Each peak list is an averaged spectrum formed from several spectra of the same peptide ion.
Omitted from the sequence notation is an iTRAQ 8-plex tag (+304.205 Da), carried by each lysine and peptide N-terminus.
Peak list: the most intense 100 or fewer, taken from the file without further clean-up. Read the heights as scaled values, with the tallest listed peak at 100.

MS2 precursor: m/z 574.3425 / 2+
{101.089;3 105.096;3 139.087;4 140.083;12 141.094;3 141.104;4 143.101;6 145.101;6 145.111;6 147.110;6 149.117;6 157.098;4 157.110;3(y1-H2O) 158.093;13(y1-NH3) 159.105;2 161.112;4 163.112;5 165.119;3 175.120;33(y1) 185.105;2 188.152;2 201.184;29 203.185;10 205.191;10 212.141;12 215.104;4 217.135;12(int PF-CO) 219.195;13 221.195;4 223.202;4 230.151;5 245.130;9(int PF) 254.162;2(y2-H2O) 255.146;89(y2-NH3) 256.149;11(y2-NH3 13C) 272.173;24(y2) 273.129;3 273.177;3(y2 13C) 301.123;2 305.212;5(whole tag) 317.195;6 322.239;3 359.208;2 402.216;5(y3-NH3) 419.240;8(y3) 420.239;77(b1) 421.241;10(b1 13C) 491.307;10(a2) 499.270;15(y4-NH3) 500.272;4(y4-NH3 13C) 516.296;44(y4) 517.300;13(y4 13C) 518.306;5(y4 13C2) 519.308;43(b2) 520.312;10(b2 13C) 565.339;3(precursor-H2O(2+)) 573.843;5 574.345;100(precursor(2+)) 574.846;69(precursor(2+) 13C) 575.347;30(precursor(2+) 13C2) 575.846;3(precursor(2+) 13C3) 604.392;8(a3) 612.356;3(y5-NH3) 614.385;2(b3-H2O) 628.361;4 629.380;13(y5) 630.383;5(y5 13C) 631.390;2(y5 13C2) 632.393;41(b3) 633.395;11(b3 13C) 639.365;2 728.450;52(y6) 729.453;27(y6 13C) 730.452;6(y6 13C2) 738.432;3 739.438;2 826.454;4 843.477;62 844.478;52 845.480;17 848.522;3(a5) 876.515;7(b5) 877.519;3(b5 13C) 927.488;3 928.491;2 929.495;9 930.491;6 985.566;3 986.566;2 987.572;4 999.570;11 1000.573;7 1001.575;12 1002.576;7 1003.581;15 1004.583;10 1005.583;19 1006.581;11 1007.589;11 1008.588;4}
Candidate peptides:
1. DVIPFPR | 0.99
Mods: only the fixed ones | Calculated monoisotopic mass: 1146.6704 Da | Bond coverage: 6 of 6 | Protein match: Asparagine--tRNA ligase (asnS, P0A8M0) | Protein positions: 453-459 | Stretches of unproven order: none

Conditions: Derived from Escherichia coli. Fragment ions were generated by HCD.